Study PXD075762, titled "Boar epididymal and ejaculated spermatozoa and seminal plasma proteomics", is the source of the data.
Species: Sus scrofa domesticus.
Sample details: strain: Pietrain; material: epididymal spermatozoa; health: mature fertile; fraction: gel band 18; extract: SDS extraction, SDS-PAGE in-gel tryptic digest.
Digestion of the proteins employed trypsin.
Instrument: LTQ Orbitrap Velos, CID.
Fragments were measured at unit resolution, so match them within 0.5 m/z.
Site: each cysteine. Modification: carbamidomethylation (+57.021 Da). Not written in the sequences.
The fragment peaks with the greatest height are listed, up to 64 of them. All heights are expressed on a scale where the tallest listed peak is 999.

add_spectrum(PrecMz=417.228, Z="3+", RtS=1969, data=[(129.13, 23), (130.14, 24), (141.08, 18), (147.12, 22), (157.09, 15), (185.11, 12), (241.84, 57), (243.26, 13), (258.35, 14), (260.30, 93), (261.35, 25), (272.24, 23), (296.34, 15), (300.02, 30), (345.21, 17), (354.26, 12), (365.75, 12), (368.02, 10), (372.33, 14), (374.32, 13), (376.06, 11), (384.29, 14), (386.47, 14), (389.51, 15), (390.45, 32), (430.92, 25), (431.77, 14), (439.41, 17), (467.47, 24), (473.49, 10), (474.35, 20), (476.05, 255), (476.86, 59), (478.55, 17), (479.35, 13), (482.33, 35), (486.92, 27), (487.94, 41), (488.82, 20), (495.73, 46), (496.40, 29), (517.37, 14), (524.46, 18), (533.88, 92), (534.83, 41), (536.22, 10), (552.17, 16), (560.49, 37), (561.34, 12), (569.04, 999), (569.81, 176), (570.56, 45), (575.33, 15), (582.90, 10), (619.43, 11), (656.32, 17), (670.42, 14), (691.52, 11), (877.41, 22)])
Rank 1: IWRYNQELK - 0.99
PTMs: none
Intensity explained: 56%
Backbone bonds with an ion: 4 of 8
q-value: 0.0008
Protein's organism: Sus scrofa
Neutral mass: 1248.662 Da
What each peak is: 569.04: y8++, 476.05: y7++, 260.30: y2, 495.73: b7++, 300.02: b2, 486.92: b7-H2O++, 130.14: y1-NH3, 129.13: y1-H2O, 272.24: a2, 147.12: y1